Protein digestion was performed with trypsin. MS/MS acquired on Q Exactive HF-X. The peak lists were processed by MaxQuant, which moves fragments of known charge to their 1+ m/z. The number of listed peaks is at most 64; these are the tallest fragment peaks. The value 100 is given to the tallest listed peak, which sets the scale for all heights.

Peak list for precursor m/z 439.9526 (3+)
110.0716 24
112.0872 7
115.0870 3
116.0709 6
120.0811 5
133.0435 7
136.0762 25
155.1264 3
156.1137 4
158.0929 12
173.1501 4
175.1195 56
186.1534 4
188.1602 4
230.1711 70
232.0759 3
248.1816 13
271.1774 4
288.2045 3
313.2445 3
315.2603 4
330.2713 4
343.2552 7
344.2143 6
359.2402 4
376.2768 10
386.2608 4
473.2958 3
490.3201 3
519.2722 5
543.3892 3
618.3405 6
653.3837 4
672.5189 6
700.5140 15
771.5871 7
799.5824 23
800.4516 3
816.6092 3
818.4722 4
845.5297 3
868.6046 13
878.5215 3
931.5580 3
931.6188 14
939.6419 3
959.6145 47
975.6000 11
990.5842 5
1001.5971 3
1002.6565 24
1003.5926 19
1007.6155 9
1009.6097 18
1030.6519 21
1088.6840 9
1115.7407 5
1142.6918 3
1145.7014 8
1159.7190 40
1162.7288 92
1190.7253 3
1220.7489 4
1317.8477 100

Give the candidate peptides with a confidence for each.
(+229.16)-LK(+229.16)VC(+57.02)ALR
Assignment confidence: 0.99
Other contenders: none

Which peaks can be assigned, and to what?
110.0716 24 unknown
112.0872 7 imm(R-NH3)
115.0870 3 unknown
116.0709 6 unknown
120.0811 5 unknown
133.0435 7 imm(C(cam))
136.0762 25 unknown
155.1264 3 unknown
156.1137 4 unknown
158.0929 12 y1-NH3
173.1501 4 unknown
175.1195 56 y1
186.1534 4 unknown
188.1602 4 unknown
230.1711 70 whole tag
232.0759 3 unknown
248.1816 13 unknown
271.1774 4 y2-NH3
288.2045 3 y2
313.2445 3 unknown
315.2603 4 a1
330.2713 4 unknown
343.2552 7 b1
344.2143 6 unknown
359.2402 4 y3
376.2768 10 unknown
386.2608 4 unknown
473.2958 3 unknown
490.3201 3 unknown
519.2722 5 y4
543.3892 3 unknown
618.3405 6 y5
653.3837 4 unknown
672.5189 6 a2
700.5140 15 b2
771.5871 7 a3
799.5824 23 b3
800.4516 3 unknown
816.6092 3 unknown
818.4722 4 unknown
845.5297 3 unknown
868.6046 13 unknown
878.5215 3 unknown
931.5580 3 unknown
931.6188 14 a4
939.6419 3 unknown
959.6145 47 b4
975.6000 11 y6
990.5842 5 unknown
1001.5971 3 unknown
1002.6565 24 a5
1003.5926 19 unknown
1007.6155 9 unknown
1009.6097 18 unknown
1030.6519 21 b5
1088.6840 9 unknown
1115.7407 5 unknown
1142.6918 3 unknown
1145.7014 8 unknown
1159.7190 40 unknown
1162.7288 92 unknown
1190.7253 3 unknown
1220.7489 4 unknown
1317.8477 100 prec

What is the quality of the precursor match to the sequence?
-0.6 ppm, based on a calculated m/z of 439.9529.

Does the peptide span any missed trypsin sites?
1, namely after K2.

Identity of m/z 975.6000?
m/z 975.6000 represents y6, namely the last 6 residues (KVCALR), charge 1+.

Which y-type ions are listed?
y1, y2, y3, y4, y5 and y6.